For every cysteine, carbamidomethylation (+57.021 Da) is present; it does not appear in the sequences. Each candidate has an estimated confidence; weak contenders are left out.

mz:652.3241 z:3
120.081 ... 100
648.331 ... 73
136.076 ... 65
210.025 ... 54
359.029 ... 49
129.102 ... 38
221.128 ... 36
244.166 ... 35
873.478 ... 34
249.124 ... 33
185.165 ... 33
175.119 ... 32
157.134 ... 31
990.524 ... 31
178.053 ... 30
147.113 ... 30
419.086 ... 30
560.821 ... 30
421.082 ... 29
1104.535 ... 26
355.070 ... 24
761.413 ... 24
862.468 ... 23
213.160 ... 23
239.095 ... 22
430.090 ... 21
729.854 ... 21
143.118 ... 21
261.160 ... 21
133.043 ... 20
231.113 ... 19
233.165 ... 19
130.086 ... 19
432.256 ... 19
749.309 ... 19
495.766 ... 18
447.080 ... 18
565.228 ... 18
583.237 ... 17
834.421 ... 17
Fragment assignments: 175.119 [y1 +R] | 432.256 [y3 +KE] | 648.331 [y5 +SE] | 761.413 [y6 +L] | 862.468 [y7 +T] | 729.854 [y12++] | 249.124 [b2 +TF] | 231.113 [b2-H2O] | 221.128 [a2] | 120.081 [F immonium] | 133.043 [C(cam) immonium]
Match: TFTFHADICTLSEKER (0.90)
Modified residues: only the fixed ones
Chemical formula: C85H131N23O28S
Monoisotopic mass: 1953.9255 Da
Protein match: Albumin (ALB, P02768)
Residues: 530-545
Taxon: Homo sapiens
Order not shown by the fragments: T1-F2, T3-F4, H5-C9, S12-E13, K14-E15

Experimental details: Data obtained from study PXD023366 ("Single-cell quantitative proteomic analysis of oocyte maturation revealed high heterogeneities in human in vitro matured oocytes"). The sample analysed here came from Homo sapiens. Single oocytes lysed in RapiGest, reduced with DTT, alkylated with iodoacetamide, digested with trypsin, desalted on StageTips; label-free LC-MS/MS on a Q Exactive HF. Sample conditions: material: oocyte (single cell); time: metaphase II; treatment: in vivo maturation. The peptides result from digestion with trypsin. The fragmentation method was HCD, and the measurements were made on Q Exactive HF.